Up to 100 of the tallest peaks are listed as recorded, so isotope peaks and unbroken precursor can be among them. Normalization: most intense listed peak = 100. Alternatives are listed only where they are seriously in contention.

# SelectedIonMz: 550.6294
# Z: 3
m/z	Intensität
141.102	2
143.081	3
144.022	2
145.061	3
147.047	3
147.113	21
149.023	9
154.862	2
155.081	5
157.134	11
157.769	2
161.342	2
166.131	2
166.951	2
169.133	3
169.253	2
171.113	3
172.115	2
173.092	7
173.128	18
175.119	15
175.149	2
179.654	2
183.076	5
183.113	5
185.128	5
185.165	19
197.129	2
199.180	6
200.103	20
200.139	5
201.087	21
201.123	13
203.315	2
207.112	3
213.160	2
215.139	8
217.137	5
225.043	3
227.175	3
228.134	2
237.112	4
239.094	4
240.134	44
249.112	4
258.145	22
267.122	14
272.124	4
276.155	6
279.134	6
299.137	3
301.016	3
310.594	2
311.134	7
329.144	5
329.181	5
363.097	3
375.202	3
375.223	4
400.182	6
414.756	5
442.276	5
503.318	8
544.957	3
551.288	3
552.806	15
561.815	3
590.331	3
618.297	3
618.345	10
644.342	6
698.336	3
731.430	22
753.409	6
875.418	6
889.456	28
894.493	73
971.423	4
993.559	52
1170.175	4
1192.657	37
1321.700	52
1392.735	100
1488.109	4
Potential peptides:
1) GSLAEAQVYLDKVEK [0.99]
Formula: C73H120N18O25
Calculated monoisotopic mass: 1648.8672 Da
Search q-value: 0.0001
Stretches of unproven order: G1-S2, A6-Q7
Labelled peaks: b2 at 145.061, y1 at 147.113, LA-CO internal at 157.134, AE-CO internal at 173.092, SL-CO internal at 173.128, AE-H2O internal at 183.076, SL-H2O internal at 183.113, LA internal at 185.128, AQ internal at 200.103, QV-CO internal at 200.139, AE internal at 201.087, SL internal at 201.123, QV internal at 228.134, b3-H2O at 240.134, b3 at 258.145, AEA internal at 272.124, y2 at 276.155, EAQ-H2O internal at 311.134, EAQ internal at 329.144, b4 at 329.181, y3 at 375.223, AEAQ internal at 400.182, y4 at 503.318, precursor-NH3^3 at 544.957, y5 at 618.345, y6 at 731.430, y13^2 at 753.409, y7 at 894.493, y8 at 993.559, y10 at 1192.657, y11 at 1321.700, y12 at 1392.735

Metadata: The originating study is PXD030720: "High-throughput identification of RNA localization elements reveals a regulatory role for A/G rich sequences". Sample organism: Mus musculus. Sample details: material: RNA pull-down eluate from differentiated neuronal cell lysate; extract: desthiobiotinylated RNA affinity purification. Digestion enzyme: trypsin. The peptides were measured on Q Exactive HF. These are deconvoluted peaks, so an ion of higher charge, the precursor included, can appear at its 1+ m/z.